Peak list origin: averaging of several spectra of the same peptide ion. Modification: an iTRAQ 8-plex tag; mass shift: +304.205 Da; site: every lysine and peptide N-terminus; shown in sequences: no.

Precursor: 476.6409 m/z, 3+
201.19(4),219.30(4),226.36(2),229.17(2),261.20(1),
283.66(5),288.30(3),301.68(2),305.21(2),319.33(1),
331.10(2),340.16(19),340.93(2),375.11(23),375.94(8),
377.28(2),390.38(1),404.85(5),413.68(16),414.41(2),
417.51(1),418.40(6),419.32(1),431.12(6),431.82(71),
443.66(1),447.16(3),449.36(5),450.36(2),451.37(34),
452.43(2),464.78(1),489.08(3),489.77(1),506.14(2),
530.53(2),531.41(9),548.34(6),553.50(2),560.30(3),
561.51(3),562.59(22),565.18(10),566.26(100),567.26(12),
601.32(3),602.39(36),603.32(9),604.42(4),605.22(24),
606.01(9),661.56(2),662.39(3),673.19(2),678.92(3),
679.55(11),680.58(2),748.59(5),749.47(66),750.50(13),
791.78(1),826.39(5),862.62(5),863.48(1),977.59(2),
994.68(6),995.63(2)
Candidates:
- LLAFLDK | 0.99
PTMs: only the fixed ones
Calculated monoisotopic mass: 1426.9009 Da
Bonds covered: 6 of 6
Protein match: Alpha-xylosidase 1 (XYL1, Q9S7Y7)
Residues: 350-356
Residues whose order the peaks leave open: none
Fragment annotation:
mz,ion
226.36,y1++
283.66,y2++
340.16,y3++
375.11,b4++
413.68,y4++
418.40,b1
419.32,b1 iso1
431.82,b5++
449.36,y5++
451.37,y1
452.43,y1 iso1
531.41,b2
548.34,y2-H2O
566.26,y2
567.26,y2 iso1
602.39,b3
603.32,b3 iso1
662.39,y3-NH3
679.55,y3
680.58,y3 iso1
749.47,b4
750.50,b4 iso1
826.39,y4
862.62,b5
863.48,b5 iso1
977.59,b6

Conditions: Sample from Arabidopsis thaliana. Fragment ions were generated by CID. MS2 resolution: low (0.5 m/z tolerance).